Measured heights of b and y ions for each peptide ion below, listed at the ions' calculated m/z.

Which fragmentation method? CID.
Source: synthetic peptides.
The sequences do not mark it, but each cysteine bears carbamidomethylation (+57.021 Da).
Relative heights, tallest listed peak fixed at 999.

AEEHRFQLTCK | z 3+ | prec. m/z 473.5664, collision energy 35
-----
147.11;12 y1
201.09;200 b2
234.10;9 b4++
261.14;11 y4++
307.14;44 y2
312.15;69 b5++
325.17;4 y5++
330.13;28 b3
385.68;45 b6++
398.70;16 y6++
408.19;94 y3
449.71;326 b7++
476.76;9 y7++
506.25;63 b8++
521.28;105 y4
545.28;995 y8++
556.78;77 b9++
609.81;999 y9++
623.29;65 b5
636.79;97 b10++
649.33;48 y5
674.33;218 y10++
770.36;10 b6
796.40;52 y6
898.42;10 b7
952.50;4 y7
1011.50;9 b8
1089.56;1 y8
1112.55;1 b9
-----

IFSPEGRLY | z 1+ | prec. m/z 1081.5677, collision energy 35
-----
348.19;8 b3
445.24;6 b4
451.27;24 y3
508.29;732 y4
574.29;20 b5
631.31;16 b6
637.33;17 y5
734.38;233 y6
787.41;999 b7
821.42;158 y7
900.49;310 b8
968.48;60 y8
-----

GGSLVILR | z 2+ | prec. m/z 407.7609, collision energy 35
-----
175.12;164 y1
202.08;61 b3
288.20;260 y2
307.22;16 y5++
315.17;432 b4
350.74;208 y6++
379.25;17 y7++
401.29;999 y3
414.23;202 b5
500.36;959 y4
527.32;214 b6
613.44;98 y5
640.40;193 b7
700.47;34 y6
-----

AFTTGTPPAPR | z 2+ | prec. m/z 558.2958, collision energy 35
-----
175.12;7 y1
219.11;54 b2
269.16;6 y5++
272.17;133 y2
320.16;93 b3
343.21;11 y3
348.20;2 y7++
398.72;2 y8++
421.21;42 b4
440.26;261 y4
449.24;256 y9++
478.23;74 b5
522.78;9 y10++
537.31;999 y5
579.28;332 b6
638.36;185 y6
676.33;8 b7
695.38;254 y7
773.38;3 b8
796.43;155 y8
844.42;123 b9
897.48;140 y9
941.47;4 b10
-----

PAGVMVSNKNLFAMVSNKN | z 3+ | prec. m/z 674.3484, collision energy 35
-----
226.12;123 b3
261.16;29 y2
281.15;6 y5++
325.19;176 b4
375.20;109 y3
382.19;26 y7++
456.23;246 b5
462.23;310 y4
499.76;76 b10++
512.27;44 y9++
555.30;567 b6
556.30;335 b11++
561.30;370 y5
569.29;50 y10++
629.83;199 b12++
633.34;93 y11++
642.33;162 b7
665.35;220 b13++
690.36;48 y12++
692.34;310 y6
730.87;246 b14++
733.87;148 y13++
756.37;141 b8
763.38;461 y7
780.41;364 b15++
783.41;317 y14++
823.92;203 b16++
848.93;522 y15++
880.94;260 b17++
884.47;83 b9
898.46;174 y16++
910.45;999 y8
926.97;464 y17++
962.49;315 y18++
998.51;42 b10
1023.53;43 y9
1111.59;56 b11
1137.57;50 y10
1258.66;35 b12
1329.70;23 b13
1379.71;2 y12
1460.74;4 b14
1559.81;11 b15
-----

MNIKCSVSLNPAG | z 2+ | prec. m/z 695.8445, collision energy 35
-----
244.13;429 y3
246.09;60 b2
358.17;359 y4
359.17;115 b3
367.67;8 b6++
417.20;3 b7++
460.72;30 b8++
471.26;49 y5
487.27;63 b4
516.76;11 y10++
517.26;22 b9++
558.29;455 y6
573.30;91 y11++
574.28;184 b10++
622.81;128 b11++
630.32;200 y12++
647.30;84 b5
657.36;108 y7
658.33;391 b12++
734.33;78 b6
744.39;25 y8
833.40;628 b7
904.42;108 y9
920.43;96 b8
1032.51;102 y10
1033.52;714 b9
1145.60;48 y11
1147.56;999 b10
1244.61;10 b11
1259.64;3 y12
-----

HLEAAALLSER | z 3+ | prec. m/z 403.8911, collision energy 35
-----
126.08;1 b2++
175.12;29 y1
196.10;3 y3++
251.15;5 b2
252.64;254 y4++
261.64;26 b5++
297.16;132 b6++
304.16;120 y2
309.18;256 y5++
344.70;87 y6++
353.70;851 b7++
391.19;999 y3
410.24;368 b8++
451.23;27 b4
453.76;157 b9++
480.26;2 y9++
504.28;751 y4
518.28;30 b10++
522.27;135 b5
536.80;2 y10++
593.30;721 b6
617.36;77 y5
688.40;14 y6
706.39;566 b7
819.47;5 b8
906.50;1 b9
-----

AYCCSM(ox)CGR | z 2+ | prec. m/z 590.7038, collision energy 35
-----
175.12;4 y1
232.14;30 y2
235.11;32 b2
392.17;82 y3
395.14;163 b3
473.65;999 y7++
539.21;70 y4
555.17;131 b4
555.19;131 y8++
626.24;164 y5
642.20;11 b5
786.27;331 y6
789.24;40 b6
946.30;226 y7
949.27;17 b7
1006.29;20 b8
-----

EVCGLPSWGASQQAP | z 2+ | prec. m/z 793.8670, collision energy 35
-----
315.17;8 y3
389.15;14 b3
443.22;13 y4
446.17;13 b4
530.26;33 y5
559.25;605 b5
601.29;15 y6
656.31;20 b6
658.32;189 y7
743.34;73 b7
844.39;80 y8
929.42;274 b8
931.43;33 y9
986.44;34 b9
1028.48;999 y10
1057.48;87 b10
1141.56;23 y11
1144.51;30 b11
1198.59;30 y12
1272.57;60 b12
1358.62;9 y13
1400.63;94 b13
1457.68;1 y14
1471.66;204 b14
-----

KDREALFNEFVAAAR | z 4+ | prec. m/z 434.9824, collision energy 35
-----
134.08;1 b3+++
159.10;3 y3++
175.12;54 y1
177.10;1 b4+++
194.62;86 y4++
200.62;1 b3++
238.47;1 b6+++
246.16;63 y2
265.14;1 b4++
287.49;1 b7+++
300.66;4 b5++
317.19;257 y3
317.69;257 y6++
325.51;1 b8+++
357.20;11 b6++
382.21;5 y7++
388.23;999 y4
400.23;40 b3
430.73;1 b7++
439.23;5 y8++
487.30;500 y5
487.76;500 b8++
498.60;41 y13+++
512.76;3 y9++
521.60;7 b14+++
529.27;6 b4
536.94;5 y14+++
600.31;1 b5
634.37;28 y6
669.35;1 y12++
675.35;227 b11++
710.86;57 b12++
713.39;1 b6
746.38;4 b13++
747.40;1 y13++
763.41;1 y7
860.46;2 b7
877.45;1 y8
1103.55;1 b9
-----

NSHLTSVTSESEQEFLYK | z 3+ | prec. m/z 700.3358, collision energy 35
-----
212.13;2 y3++
277.14;12 b5++
310.18;294 y2
320.66;5 b6++
339.14;9 b3
350.19;5 y5++
370.19;19 b7++
420.71;99 b8++
423.26;189 y3
452.23;18 b4
464.23;35 b9++
478.74;16 y7++
522.26;92 y8++
528.75;197 b10++
553.27;43 b5
570.33;288 y4
572.27;260 b11++
586.78;58 y9++
630.29;87 y10++
636.79;188 b12++
640.30;37 b6
680.82;81 y11++
699.37;4 y5
730.35;14 y12++
739.37;175 b7
765.34;494 b14++
773.87;25 y13++
827.43;250 y6
838.87;441 b15++
840.42;269 b8
927.45;48 b9
949.46;21 y16++
956.47;144 y7
976.95;999 b17++
1043.50;265 y8
1056.50;85 b10
1143.53;17 b11
1172.55;49 y9
1259.58;24 y10
1272.57;18 b12
1360.63;8 y11
1400.63;2 b13
1546.73;1 y13
-----

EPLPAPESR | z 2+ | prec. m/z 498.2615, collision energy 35
-----
175.12;8 y1
227.10;5 b2
244.63;13 y4++
262.15;70 y2
280.15;2 y5++
328.67;716 y6++
340.19;28 b3
385.21;293 y7++
437.24;3 b4
488.25;999 y4
508.28;6 b5
559.28;74 y5
605.33;1 b6
656.34;487 y6
734.37;20 b7
769.42;29 y7
821.40;2 b8
866.47;3 y8
-----

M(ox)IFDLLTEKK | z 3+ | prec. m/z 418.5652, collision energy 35
-----
138.11;21 y2++
147.11;24 y1
253.15;120 y4++
261.13;95 b2
275.21;162 y2
309.69;114 y5++
366.24;712 y6++
404.25;102 y3
408.20;37 b3
423.75;237 y7++
497.28;999 y8++
505.30;505 y4
523.22;200 b4
553.83;167 y9++
554.29;160 b9++
618.38;67 y5
636.31;185 b5
731.47;19 y6
749.39;40 b6
846.49;4 y7
850.44;5 b7
979.48;7 b8
-----

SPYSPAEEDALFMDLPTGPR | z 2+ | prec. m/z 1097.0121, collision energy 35
-----
329.19;8 y3
348.16;24 b3
430.24;8 y4
435.19;62 b4
527.29;554 y5
532.24;11 b5
573.80;3 y10++
603.28;28 b6
609.32;2 y11++
640.38;768 y6
666.83;3 y12++
731.36;8 y13++
732.32;93 b7
755.40;389 y7
861.36;92 b8
879.92;314 y16++
886.45;549 y8
923.44;144 y17++
976.39;216 b9
1004.97;121 y18++
1033.51;999 y9
1047.43;135 b10
1053.50;75 y19++
1146.60;365 y10
1160.51;286 b11
1217.63;372 y11
1307.58;174 b12
1332.66;320 y12
1438.62;128 b13
1461.70;386 y13
1553.65;404 b14
1590.75;162 y14
1661.78;88 y15
1666.73;344 b15
1758.84;839 y16
1845.87;168 y17
1864.83;22 b17
1921.85;18 b18
-----